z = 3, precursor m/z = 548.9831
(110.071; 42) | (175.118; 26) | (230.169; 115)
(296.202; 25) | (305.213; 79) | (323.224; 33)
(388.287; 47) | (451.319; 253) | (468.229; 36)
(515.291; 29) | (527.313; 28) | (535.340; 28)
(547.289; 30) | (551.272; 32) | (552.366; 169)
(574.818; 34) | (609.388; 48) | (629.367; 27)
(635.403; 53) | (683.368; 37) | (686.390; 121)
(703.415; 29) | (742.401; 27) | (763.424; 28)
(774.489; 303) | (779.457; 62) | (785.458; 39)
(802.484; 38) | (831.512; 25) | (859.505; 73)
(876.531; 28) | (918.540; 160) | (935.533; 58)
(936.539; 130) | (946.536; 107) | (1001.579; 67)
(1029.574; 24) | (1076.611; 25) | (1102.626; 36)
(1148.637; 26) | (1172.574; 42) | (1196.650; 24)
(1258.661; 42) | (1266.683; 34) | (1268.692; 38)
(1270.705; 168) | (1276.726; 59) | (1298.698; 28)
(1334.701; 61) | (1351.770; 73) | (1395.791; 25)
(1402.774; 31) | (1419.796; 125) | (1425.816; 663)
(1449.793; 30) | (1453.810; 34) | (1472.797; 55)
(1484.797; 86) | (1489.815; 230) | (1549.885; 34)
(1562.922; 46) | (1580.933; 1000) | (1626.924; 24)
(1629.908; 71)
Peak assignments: {"tag ion": 305.21, "y1": 451.32, "y2-NH3": 535.34, "b9++": 547.29, "y2": 552.37, "b4-NH3": 629.37, "y3-CH4SO": 635.40, "b5-NH3": 686.39, "b5": 703.42, "a6": 774.49, "y5-CH4SO": 779.46, "b6-NH3": 785.46, "b6": 802.48, "a7": 831.51, "b7": 859.51, "a8": 918.54, "b8": 946.54, "b9-CH4SO": 1029.57}
Rank 1: [+304.2071]-RGGAGVGSM[+15.9949]TK[+304.2071]
Probability: 99%
Modified residues: a TMTpro tag on the N-terminus, oxidation on M9 and a TMTpro tag on K11; Chemical formula: C56[13C]14H123N17[15N]4O21S; Theoretical neutral mass: 1643.9274 Da; Explained intensity: 29%; Bond coverage: 6 of 10; Species: Mus musculus; Termini: one end was not made by the enzyme

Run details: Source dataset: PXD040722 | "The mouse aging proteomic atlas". Species sampled: Mus musculus. The sample: strain: C57BL/6J; genotype: wild type; mixed in run: ages 6, 15, 24 and 30 months. The proteins were cleaved with trypsin. The measurements were made on Orbitrap Fusion Lumos.